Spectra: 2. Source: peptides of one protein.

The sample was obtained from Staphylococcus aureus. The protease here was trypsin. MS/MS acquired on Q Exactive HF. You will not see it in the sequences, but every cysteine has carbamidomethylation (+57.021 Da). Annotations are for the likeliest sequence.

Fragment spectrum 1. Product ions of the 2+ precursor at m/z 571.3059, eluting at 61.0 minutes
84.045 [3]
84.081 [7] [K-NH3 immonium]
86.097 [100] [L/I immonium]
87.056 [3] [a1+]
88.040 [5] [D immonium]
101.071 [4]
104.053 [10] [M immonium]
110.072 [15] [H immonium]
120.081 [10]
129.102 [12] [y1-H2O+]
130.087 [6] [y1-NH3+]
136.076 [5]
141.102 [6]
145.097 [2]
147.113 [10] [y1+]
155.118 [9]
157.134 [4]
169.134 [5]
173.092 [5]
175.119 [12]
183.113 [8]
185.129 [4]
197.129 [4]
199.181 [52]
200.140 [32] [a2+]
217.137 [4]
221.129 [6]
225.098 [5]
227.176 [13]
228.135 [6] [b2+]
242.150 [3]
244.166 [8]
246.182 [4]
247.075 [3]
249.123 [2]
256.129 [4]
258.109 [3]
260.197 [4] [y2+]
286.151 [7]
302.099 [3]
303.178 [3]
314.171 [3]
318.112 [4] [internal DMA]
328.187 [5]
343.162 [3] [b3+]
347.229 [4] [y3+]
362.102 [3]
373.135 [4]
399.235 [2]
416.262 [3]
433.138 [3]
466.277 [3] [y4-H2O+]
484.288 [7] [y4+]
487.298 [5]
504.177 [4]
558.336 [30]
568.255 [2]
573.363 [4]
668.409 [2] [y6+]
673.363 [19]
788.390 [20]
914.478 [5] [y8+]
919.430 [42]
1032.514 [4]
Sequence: NIDMAIHSLK (confidence 0.99)

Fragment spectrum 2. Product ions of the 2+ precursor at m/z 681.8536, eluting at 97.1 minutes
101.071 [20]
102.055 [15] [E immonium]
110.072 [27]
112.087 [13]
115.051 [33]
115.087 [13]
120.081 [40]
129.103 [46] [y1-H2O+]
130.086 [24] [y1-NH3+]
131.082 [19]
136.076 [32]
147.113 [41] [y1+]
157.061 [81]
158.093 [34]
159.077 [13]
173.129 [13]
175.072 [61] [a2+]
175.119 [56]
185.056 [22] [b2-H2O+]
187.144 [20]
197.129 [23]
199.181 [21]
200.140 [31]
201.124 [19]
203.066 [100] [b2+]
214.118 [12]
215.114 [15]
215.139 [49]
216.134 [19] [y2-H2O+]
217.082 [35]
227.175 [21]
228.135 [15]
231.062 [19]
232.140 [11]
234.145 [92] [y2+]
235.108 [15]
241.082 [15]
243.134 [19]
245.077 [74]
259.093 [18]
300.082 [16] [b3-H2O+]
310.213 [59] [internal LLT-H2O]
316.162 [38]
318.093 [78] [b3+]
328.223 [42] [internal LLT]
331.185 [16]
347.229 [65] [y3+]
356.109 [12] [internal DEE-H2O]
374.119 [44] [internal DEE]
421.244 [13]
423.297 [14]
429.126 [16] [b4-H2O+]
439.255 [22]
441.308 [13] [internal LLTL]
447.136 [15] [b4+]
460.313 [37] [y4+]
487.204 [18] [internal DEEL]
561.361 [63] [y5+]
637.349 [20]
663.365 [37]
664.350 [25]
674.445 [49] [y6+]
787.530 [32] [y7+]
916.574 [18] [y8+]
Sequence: SDDEELLTLLSK (confidence 0.99)

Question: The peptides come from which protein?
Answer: Porphobilinogen deaminase (hemC, P64340).

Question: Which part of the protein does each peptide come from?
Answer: NIDMAIHSLK (72-81), SDDEELLTLLSK (206-217).

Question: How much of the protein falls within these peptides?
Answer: The peptides include 22 of the 308 residues of the protein (7%).